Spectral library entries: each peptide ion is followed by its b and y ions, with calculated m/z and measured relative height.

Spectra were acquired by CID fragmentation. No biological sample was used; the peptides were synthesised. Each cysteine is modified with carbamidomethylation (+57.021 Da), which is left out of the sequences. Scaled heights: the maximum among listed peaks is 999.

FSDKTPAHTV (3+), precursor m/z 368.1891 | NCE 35
110.071  4 immonium H
118.086  12 y1
219.134  50 y2
235.108  140 b2
239.618  13 b4²⁺
262.645  556 y5²⁺
290.142  261 b5²⁺
313.169  142 y6²⁺
338.669  27 b6²⁺
350.135  91 b3
356.193  999 y3
374.187  1 b7²⁺
377.216  26 y7²⁺
427.230  52 y4
434.730  442 y8²⁺
442.717  52 b8²⁺
478.230  958 b4
478.246  958 y9²⁺
493.241  106 b9²⁺
524.283  488 y5
579.277  135 b5
625.330  24 y6
747.367  6 b7
868.452  1 y8

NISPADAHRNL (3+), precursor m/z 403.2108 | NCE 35
132.102  1 y1
228.134  126 b2
246.145  1 y2
270.156  3 y4²⁺
305.675  79 y5²⁺
315.166  8 b3
363.188  8 y6²⁺
398.707  1 y7²⁺
402.246  1 y3
403.693  1 b8²⁺
412.219  1 b4
447.233  97 y8²⁺
481.744  14 b9²⁺
483.256  1 b5
490.749  999 y9²⁺
539.305  10 y4
547.291  17 y10²⁺
598.283  7 b6
610.342  1 y5
669.320  1 b7
725.369  1 y6
796.406  1 y7
806.379  1 b8
893.459  1 y8

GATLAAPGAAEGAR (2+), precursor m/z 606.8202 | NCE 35
175.119  1 y1
230.114  12 b3
246.156  3 y2
303.178  16 y3
316.162  1 y7²⁺
343.198  31 b4
400.206  2 y9²⁺
414.235  138 b5
432.220  20 y4
435.725  1 y10²⁺
485.272  434 b6
492.267  30 y11²⁺
503.257  39 y5
542.791  30 y12²⁺
574.294  17 y6
578.309  1 y13²⁺
582.325  20 b7
631.316  24 y7
639.346  12 b8
710.383  35 b9
728.369  999 y8
781.420  17 b10
799.406  398 y9
870.443  185 y10
910.463  19 b11
967.484  6 b12
983.527  14 y11
1038.521  12 b13

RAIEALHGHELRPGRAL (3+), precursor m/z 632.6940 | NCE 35
203.139  15 y2
208.634  10 y4²⁺
228.146  29 b2
235.640  7 b4²⁺
257.161  25 y5²⁺
271.158  28 b5²⁺
335.211  229 y6²⁺
341.230  62 b3
359.240  53 y3
391.753  999 y7²⁺
396.230  75 b7²⁺
416.262  52 y4
424.741  99 b8²⁺
456.275  64 y8²⁺
470.272  382 b4
493.270  205 b9²⁺
513.314  561 y5
541.309  125 b5
553.315  324 y10²⁺
557.791  623 b10²⁺
614.333  509 b11²⁺
621.844  669 y11²⁺
654.393  307 b6
669.415  46 y6
678.386  156 y12²⁺
692.384  387 b12²⁺
713.905  844 y13²⁺
740.910  81 b13²⁺
769.421  118 b14²⁺
778.426  226 y14²⁺
782.500  106 y7
791.452  279 b7
834.968  279 y15²⁺
847.471  32 b15²⁺
848.474  251 b8
870.487  366 y16²⁺
882.990  63 b16²⁺
911.542  80 y8
985.533  65 b9
1048.601  12 y9
1105.623  12 y10
1114.575  306 b10
1227.659  29 b11
1242.681  6 y11
1537.835  1 b14

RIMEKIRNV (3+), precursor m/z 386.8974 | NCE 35
118.086  51 y1
194.619  12 y3²⁺
201.120  37 b3²⁺
232.129  19 y2
251.161  103 y4²⁺
265.641  69 b4²⁺
270.192  95 b2
315.208  203 y5²⁺
379.730  14 y6²⁺
388.230  1 y3
401.233  231 b3
445.250  15 y7²⁺
464.281  94 b7²⁺
501.314  625 y4
521.303  365 b8²⁺
530.276  999 b4
629.409  77 y5
658.370  141 b5
758.452  23 y6
889.492  3 y7

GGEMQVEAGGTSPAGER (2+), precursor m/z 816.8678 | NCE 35
244.093  30 b3
304.162  8 y2
361.183  87 y3
375.133  58 b4
416.201  4 y9²⁺
432.220  15 y4
451.720  6 y10²⁺
503.192  91 b5
516.241  5 y11²⁺
529.273  675 y5
602.260  269 b6
616.305  520 y6
629.805  45 y13²⁺
695.325  100 y14²⁺
717.353  200 y7
731.303  248 b7
759.846  14 y15²⁺
774.374  428 y8
788.357  17 y16²⁺
802.340  470 b8
831.396  999 y9
859.361  204 b9
902.433  691 y10
916.383  115 b10
1017.431  209 b11
1031.475  845 y11
1104.463  180 b12
1130.544  366 y12
1201.515  4 b13
1258.602  71 y13
1272.552  59 b14
1329.574  17 b15
1389.643  5 y14
1458.617  55 b16

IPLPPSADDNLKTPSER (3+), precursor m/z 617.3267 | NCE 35
175.119  1 y1
196.100  1 y3²⁺
211.144  51 b2
295.151  4 y5²⁺
304.162  1 y2
324.228  48 b3
359.198  4 y6²⁺
391.194  2 y3
415.740  6 y7²⁺
421.281  8 b4
472.762  37 y8²⁺
488.246  36 y4
518.334  3 b5
530.275  62 y9²⁺
589.294  60 y5
605.366  44 b6
631.343  3 b12²⁺
666.823  16 y12²⁺
676.403  8 b7
681.867  11 b13²⁺
715.350  209 y13²⁺
717.389  23 y6
730.393  3 b14²⁺
763.876  999 y14²⁺
773.909  4 b15²⁺
791.430  27 b8
820.418  260 y15²⁺
830.473  6 y7
838.430  13 b16²⁺
868.944  73 y16²⁺
906.457  11 b9
944.516  7 y8
1020.500  9 b10
1059.543  5 y9
1133.584  11 b11
1174.570  1 y10
1245.607  1 y11
1261.679  1 b12
1332.639  1 y12
1362.726  1 b13
1429.692  2 y13
1526.745  1 y14

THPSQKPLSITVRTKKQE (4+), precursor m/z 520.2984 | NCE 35
148.060  3 y1
178.108  5 y4³⁺
211.790  1 y5³⁺
212.103  1 b4²⁺
227.122  2 b6³⁺
239.114  79 b2
259.473  5 b7³⁺
276.119  6 y2
276.132  6 b5²⁺
297.168  1 b8³⁺
317.182  2 y5²⁺
326.179  10 b9³⁺
336.167  1 b3
340.180  4 b6²⁺
363.873  1 b10³⁺
368.224  2 y9³⁺
395.233  19 y6²⁺
397.235  3 y10³⁺
397.556  3 b11³⁺
404.214  13 y3
423.199  8 b4
430.579  5 b12³⁺
445.248  11 b8²⁺
467.280  86 y12³⁺
482.612  21 b13³⁺
488.764  18 b9²⁺
495.291  30 y8²⁺
509.979  5 y13³⁺
516.295  2 b14³⁺
532.309  4 y4
545.306  5 b10²⁺
551.257  14 b5
558.993  11 b15³⁺
581.676  23 y15³⁺
595.349  43 y10²⁺
595.830  43 b11²⁺
601.691  26 b16³⁺
614.027  999 y16³⁺
633.357  6 y5
644.378  90 b17³⁺
645.364  39 b12²⁺
679.352  19 b6
700.417  121 y12²⁺
723.415  12 b13²⁺
764.464  14 y13²⁺
773.939  3 b14²⁺
776.405  1 b7
789.458  5 y6
828.494  9 y14²⁺
872.010  4 y15²⁺
888.526  1 y7
889.489  1 b8
902.034  1 b16²⁺
966.063  1 b17²⁺
976.521  1 b9
989.574  1 y8
1189.690  1 y10
1190.653  1 b11